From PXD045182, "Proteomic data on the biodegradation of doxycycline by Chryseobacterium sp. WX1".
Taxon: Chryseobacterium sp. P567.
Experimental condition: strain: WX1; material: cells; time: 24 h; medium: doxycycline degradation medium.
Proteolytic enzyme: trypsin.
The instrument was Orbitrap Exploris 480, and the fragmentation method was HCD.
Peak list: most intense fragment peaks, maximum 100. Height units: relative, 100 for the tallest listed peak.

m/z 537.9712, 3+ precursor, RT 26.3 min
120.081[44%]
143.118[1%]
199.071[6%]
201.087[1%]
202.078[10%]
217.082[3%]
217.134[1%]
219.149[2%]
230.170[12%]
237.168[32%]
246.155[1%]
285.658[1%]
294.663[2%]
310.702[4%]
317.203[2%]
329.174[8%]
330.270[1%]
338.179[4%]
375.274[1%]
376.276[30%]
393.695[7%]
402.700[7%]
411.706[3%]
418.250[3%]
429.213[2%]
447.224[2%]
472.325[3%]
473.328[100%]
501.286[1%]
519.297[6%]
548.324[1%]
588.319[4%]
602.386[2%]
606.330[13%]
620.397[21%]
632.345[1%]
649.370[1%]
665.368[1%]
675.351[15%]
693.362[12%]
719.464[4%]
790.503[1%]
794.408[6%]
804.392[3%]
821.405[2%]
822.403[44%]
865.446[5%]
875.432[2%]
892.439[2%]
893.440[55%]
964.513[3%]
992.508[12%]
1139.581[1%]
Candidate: [TMT6plex]-STTSSEAVFPK[TMT6plex]
Confidence: confident, 99%
Molecular formula: C66[13C]8H120N14[15N]2O23 | Theoretical neutral mass: 1610.8921 Da | Explained intensity: 88% | Cleavages seen: 10 of 10 | Precursor neutral mass: 1610.892 Da | Residues the ladder does not order: none
Assigned peaks:
* 376.28 = y1
* 473.33 = y2
* 237.17 = y2²⁺
* 620.40 = y3
* 310.70 = y3²⁺
* 719.46 = y4
* 790.50 = y5
* 317.20 = b1
* 418.25 = b2
* 519.30 = b3
* 606.33 = b4
* 693.36 = b5
* 822.40 = b6
* 893.44 = b7
* 992.51 = b8
* 1139.58 = b9
* 602.39 = y3-H2O
* 501.29 = b3-H2O
* 588.32 = b4-H2O
* 675.35 = b5-H2O
* 804.39 = b6-H2O
* 875.43 = b7-H2O
* 665.37 = a5
* 794.41 = a6
* 865.45 = a7
* 964.51 = a8
* 199.07 = int. SE-H2O
* 201.09 = int. EA
* 217.08 = int. SE
* 447.22 = int. EAVF
* 120.08 = imm F
* 230.17 = intact tag